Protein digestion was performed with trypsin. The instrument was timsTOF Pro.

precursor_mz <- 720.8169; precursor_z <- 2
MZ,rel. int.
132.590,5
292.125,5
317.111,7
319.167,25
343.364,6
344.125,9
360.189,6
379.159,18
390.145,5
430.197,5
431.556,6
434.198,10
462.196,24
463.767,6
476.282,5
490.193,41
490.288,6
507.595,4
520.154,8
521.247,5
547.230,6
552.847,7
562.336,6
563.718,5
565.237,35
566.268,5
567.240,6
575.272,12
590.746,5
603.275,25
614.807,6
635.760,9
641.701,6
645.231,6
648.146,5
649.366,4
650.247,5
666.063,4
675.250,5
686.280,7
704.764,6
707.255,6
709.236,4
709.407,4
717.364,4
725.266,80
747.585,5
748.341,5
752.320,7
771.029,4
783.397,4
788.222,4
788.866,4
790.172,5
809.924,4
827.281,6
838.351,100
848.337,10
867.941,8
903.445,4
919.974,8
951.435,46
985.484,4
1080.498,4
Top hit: (pyro)-QSYQLLC(cam)MDGSR (prob. 99%)
PTMs: cyclisation to pyroglutamate on the N-terminus and carbamidomethylation on C7; Formula: C59H93N17O21S2; Monoisotopic mass: 1439.6173 Da; Error: +1.3 ppm; Backbone bonds with an ion: 6 of 11; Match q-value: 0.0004; Neutral mass: 1439.619 Da; Order not shown by the fragments: Q1-Q4, G10-R12
Annotated peaks: int(YQ) (292.125), y3 (319.167), b3-H2O (344.125), int(SYQ) (379.159), y4 (434.198), a4 (462.196), b4 (490.193), y5-H2O (547.230), y5 (565.237), b5 (603.275), y6-H2O (707.255), y6 (725.266), y7 (838.351), y8 (951.435)